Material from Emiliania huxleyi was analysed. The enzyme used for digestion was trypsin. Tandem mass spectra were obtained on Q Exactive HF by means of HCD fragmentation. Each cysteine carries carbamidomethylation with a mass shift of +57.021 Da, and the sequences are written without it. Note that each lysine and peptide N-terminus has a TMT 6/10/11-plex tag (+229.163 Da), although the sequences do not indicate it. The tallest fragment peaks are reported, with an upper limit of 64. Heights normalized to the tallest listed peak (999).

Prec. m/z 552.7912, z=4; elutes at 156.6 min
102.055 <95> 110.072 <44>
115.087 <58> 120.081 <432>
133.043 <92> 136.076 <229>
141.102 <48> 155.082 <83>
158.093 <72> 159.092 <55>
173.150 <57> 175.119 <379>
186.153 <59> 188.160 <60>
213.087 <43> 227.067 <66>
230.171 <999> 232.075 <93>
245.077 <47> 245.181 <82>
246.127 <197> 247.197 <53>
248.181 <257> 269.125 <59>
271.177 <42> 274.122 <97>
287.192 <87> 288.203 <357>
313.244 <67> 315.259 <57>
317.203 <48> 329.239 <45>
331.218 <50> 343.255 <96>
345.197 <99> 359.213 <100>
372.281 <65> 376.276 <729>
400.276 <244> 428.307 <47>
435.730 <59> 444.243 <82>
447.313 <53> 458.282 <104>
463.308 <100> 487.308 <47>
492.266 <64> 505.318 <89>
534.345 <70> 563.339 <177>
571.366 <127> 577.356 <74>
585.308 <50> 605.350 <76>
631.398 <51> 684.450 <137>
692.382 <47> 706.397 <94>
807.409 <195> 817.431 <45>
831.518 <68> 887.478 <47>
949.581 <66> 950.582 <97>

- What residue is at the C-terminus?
  Lysine, K.

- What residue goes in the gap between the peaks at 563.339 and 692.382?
  Difference 129.043, in line with glutamate (E) (residue mass 129.043).

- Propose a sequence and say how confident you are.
  GLYEDAACIVPGNNEK
Reliability: 99%

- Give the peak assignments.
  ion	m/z
y1 +K	376.276
y2 +E	505.318
y6	887.478
y6^2	444.243
b1 +G	287.192
b2 +L	400.276
b3 +Y	563.339
b4 +E	692.382
b5 +D	807.409
y2-H2O	487.308
y6-NH3^2	435.730
a2	372.281
int. PGN	269.125
imm E	102.055
imm C(cam)	133.043
imm Y	136.076
cleaved tag	230.171

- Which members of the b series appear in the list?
  b1, b2, b3, b4 and b5.